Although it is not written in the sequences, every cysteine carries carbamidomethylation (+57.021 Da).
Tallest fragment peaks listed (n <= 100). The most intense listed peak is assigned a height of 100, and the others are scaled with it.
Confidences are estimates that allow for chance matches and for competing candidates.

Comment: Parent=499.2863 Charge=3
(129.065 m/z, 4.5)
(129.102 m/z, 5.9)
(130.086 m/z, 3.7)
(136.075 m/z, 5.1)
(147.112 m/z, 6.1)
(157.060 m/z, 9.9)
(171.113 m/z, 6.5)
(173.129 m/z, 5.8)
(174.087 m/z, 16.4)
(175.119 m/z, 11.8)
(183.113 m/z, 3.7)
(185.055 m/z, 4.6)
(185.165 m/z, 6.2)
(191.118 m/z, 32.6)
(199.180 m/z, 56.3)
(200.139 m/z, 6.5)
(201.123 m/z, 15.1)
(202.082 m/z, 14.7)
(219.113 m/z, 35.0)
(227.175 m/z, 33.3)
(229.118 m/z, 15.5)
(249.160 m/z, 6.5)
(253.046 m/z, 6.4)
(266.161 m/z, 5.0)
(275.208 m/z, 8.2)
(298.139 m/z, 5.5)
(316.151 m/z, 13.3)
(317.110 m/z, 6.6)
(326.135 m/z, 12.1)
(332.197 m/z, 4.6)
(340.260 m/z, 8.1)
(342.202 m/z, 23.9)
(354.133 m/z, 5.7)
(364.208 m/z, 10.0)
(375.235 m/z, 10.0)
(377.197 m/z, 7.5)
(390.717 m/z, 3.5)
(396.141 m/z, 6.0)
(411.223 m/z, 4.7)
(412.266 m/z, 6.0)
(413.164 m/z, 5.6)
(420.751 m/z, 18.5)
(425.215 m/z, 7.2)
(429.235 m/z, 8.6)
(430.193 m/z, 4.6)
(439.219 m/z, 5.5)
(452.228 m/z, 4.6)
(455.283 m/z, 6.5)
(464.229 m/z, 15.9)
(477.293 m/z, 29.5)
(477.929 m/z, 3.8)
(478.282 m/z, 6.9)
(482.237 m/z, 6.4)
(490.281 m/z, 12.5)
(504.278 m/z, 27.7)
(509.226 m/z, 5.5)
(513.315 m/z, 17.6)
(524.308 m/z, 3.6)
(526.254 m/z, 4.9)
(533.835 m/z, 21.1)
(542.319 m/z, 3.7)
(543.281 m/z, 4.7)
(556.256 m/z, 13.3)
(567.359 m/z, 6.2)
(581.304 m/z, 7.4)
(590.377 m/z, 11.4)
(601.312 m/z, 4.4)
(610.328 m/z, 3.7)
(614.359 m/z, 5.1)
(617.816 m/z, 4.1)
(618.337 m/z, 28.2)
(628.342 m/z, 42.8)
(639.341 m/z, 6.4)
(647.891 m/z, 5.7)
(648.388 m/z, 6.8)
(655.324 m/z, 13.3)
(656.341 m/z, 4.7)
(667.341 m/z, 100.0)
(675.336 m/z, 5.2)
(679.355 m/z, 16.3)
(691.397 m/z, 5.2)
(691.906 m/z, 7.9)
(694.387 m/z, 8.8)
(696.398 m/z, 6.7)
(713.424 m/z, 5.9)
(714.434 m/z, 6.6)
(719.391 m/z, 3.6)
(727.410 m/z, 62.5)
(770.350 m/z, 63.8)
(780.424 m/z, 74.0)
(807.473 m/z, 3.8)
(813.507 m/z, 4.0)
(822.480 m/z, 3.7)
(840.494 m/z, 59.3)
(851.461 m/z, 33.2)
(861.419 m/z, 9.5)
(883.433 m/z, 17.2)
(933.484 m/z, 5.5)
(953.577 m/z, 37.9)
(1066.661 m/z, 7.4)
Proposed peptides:
1. NSDLLLLVDTHKK, probability 0.99
PTMs: none
Calculated monoisotopic mass: 1494.8406 Da
Explained intensity: 36%
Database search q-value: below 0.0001
Precursor neutral mass: 1494.837 Da
Fragment annotation:
m/z 147.112: y1
m/z 275.208: y2
m/z 412.266: y3
m/z 513.315: y4
m/z 628.342: y5
m/z 727.410: y6
m/z 364.208: y6 2+
m/z 840.494: y7
m/z 420.751: y7 2+
m/z 953.577: y8
m/z 477.293: y8 2+
m/z 1066.661: y9
m/z 533.835: y9 2+
m/z 590.377: y10 2+
m/z 647.891: y11 2+
m/z 202.082: b2
m/z 317.110: b3
m/z 430.193: b4
m/z 543.281: b5
m/z 129.102: y1-H2O
m/z 130.086: y1-NH3
m/z 610.328: y5-H2O
m/z 822.480: y7-H2O
m/z 185.055: b2-NH3
m/z 413.164: b4-NH3
m/z 526.254: b5-NH3
m/z 639.341: b6-NH3
m/z 174.087: a2
m/z 298.139: int. SDL-H2O
m/z 316.151: int. SDL
m/z 340.260: int. LLL
m/z 342.202: int. DLL
m/z 429.235: int. SDLL
m/z 482.237: int. DTHK
m/z 648.388: y11 2+ 13C
Another precursor seems to contribute: FAIYETVR [z=2] - y1 175.119, b2 219.113, b3 332.197, y3 375.235, y4 504.278, y5 667.341, y6 780.424, y7 851.461

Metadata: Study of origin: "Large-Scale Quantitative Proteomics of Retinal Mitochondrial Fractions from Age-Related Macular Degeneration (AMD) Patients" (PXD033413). Organism(s): Homo sapiens. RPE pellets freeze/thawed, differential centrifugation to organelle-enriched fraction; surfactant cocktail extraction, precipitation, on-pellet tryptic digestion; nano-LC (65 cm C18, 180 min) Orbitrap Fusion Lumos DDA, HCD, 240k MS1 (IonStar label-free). Cleaved with trypsin. Tandem mass spectra were obtained on Orbitrap Fusion Lumos.